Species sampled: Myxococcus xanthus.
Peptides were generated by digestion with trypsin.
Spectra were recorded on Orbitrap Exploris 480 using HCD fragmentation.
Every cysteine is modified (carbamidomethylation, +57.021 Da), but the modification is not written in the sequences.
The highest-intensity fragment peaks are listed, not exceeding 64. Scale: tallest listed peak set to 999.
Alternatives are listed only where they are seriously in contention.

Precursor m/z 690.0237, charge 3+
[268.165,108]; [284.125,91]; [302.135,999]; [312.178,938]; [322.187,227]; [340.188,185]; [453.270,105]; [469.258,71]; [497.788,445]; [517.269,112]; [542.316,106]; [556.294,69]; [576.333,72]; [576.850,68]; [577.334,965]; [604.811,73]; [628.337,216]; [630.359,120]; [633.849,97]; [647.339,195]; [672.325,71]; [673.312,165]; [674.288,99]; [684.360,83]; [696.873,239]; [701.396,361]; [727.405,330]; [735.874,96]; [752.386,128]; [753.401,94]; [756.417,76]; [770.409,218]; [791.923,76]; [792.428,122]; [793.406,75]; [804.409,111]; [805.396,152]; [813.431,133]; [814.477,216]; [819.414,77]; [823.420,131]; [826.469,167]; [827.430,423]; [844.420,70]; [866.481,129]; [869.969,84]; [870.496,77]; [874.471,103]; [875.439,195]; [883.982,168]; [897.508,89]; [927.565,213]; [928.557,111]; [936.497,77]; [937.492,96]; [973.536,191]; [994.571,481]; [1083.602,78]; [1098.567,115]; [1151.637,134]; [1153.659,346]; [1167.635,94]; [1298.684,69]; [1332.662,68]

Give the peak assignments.
302.14 y3, 874.47 y8, 322.19 b3, 469.26 b4, 556.29 b5, 647.34 b12²⁺, 696.87 b13²⁺, 770.41 b14²⁺, 827.43 b15²⁺, 883.98 b16²⁺, 284.13 y3-H2O, 684.36 p-NH3³⁺, 340.19 int. LPE

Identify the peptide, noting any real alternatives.
AIHFSLGFSHPVVFNLPEG (firm)

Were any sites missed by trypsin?
Zero.

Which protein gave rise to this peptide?
Large ribosomal subunit protein uL6 (rplF, Q1D760), residues 102 to 120.